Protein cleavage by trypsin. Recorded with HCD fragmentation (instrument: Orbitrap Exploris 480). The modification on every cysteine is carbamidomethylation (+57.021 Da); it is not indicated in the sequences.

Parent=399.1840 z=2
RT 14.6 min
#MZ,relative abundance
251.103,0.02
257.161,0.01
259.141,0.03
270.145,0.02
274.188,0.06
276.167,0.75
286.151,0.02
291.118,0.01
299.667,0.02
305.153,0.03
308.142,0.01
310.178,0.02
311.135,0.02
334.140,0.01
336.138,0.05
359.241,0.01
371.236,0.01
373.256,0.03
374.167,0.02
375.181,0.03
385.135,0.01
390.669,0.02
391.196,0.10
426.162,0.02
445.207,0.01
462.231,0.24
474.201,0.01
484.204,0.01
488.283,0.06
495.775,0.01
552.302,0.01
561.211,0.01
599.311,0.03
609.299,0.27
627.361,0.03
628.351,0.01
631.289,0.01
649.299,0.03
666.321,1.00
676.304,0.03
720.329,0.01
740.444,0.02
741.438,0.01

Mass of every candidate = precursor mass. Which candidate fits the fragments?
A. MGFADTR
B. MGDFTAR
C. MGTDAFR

A - MGFADTR. Matched b and y ions per candidate: 7 for A, 3 for B and 3 for C.

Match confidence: 99%
Fragment matches:
276.17 → y2
391.20 → y3
462.23 → y4
609.30 → y5
305.15 → y5²⁺
666.32 → y6
336.14 → b3
259.14 → y2-NH3
374.17 → y3-NH3
445.21 → y4-NH3
649.30 → y6-NH3
308.14 → a3
390.67 → prec-NH3²⁺
334.14 → internal FAD